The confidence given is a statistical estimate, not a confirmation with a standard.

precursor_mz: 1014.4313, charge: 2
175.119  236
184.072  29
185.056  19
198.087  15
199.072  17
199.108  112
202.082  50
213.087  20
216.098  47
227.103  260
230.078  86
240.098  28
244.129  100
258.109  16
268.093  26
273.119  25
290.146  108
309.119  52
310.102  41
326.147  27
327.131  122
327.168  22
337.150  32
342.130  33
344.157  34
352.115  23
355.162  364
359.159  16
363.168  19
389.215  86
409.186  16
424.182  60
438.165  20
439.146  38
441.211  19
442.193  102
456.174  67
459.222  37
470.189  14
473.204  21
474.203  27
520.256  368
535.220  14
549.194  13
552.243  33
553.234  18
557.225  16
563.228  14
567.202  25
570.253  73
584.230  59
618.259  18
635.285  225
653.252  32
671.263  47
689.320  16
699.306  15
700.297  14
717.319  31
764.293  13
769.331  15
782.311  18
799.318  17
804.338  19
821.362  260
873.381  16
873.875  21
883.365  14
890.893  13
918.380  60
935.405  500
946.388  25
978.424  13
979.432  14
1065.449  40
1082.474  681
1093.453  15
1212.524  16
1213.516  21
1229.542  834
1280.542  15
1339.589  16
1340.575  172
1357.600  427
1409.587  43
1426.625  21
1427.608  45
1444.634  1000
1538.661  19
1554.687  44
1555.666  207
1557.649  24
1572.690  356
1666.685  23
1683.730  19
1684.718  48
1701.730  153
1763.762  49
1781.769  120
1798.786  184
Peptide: NDPEQSQFFNWDMVDR (99%)
Formula: C88H122N24O30S | Matched intensity: 90% | Backbone bonds with an ion: 14 of 15 | Protein: Xaa-Pro dipeptidase (LOC113496035, A0A7E5VRI6) | Taxon: Trichoplusia ni | Neutral mass: 2026.848 Da | Residues the ladder does not order: N1-D2
Assigned peaks:
ion	m/z
y1+	175.119
internal QS-H2O	198.087
internal PE-CO	199.108
a2+	202.082
internal DP	213.087
internal QS	216.098
internal PE	227.103
b2+	230.078
internal EQ-H2O	240.098
internal EQ	258.109
y2-NH3+	273.119
y2+	290.146
b3-H2O+	309.119
b3-NH3+	310.102
internal QSQ-H2O	326.147
b3+	327.131
internal PEQ-H2O	337.150
internal DPE	342.130
internal QSQ	344.157
internal PEQ	355.162
internal SQF	363.168
y3+	389.215
internal FFN	409.186
b4-H2O+	438.165
b4-NH3+	439.146
internal PEQS	442.193
b4+	456.174
internal DPEQ	470.189
y4+	520.256
internal FNWD	563.228
b5-NH3+	567.202
internal PEQSQ	570.253
b5+	584.230
y5-NH3+	618.259
y5+	635.285
b6-H2O+	653.252
b6+	671.263
internal PEQSQF	717.319
b7+	799.318
y6-NH3+	804.338
y6+	821.362
y14-H2O++	890.893
y7-NH3+	918.380
y7+	935.405
b8+	946.388
y8-NH3+	1065.449
y8+	1082.474
b9+	1093.453
y9-NH3+	1212.524
y9+	1229.542
y10-H2O+	1339.589
y10-NH3+	1340.575
y10+	1357.600
y11-H2O+	1426.625
y11-NH3+	1427.608
y11+	1444.634
y12-H2O+	1554.687
y12-NH3+	1555.666
y12+	1572.690
y13-H2O+	1683.730
y13-NH3+	1684.718
y13+	1701.730
y14-NH3+	1781.769
y14+	1798.786

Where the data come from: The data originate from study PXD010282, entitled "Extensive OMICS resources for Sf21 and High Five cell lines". Species listed for the study: Spodoptera frugiperda and Trichoplusia ni. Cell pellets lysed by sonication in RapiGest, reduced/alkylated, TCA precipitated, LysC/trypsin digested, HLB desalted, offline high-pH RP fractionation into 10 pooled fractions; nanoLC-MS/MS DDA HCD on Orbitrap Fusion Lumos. Conditions of this sample: strain: High Five; material: cells; extract: tryptic peptides, high pH reversed-phase prefractionated; method: MaxQuant Andromeda peak list, HCD FTMS. Peptides were produced with trypsin as the protease. The software merged each recognised isotope cluster into one peak at charge 1.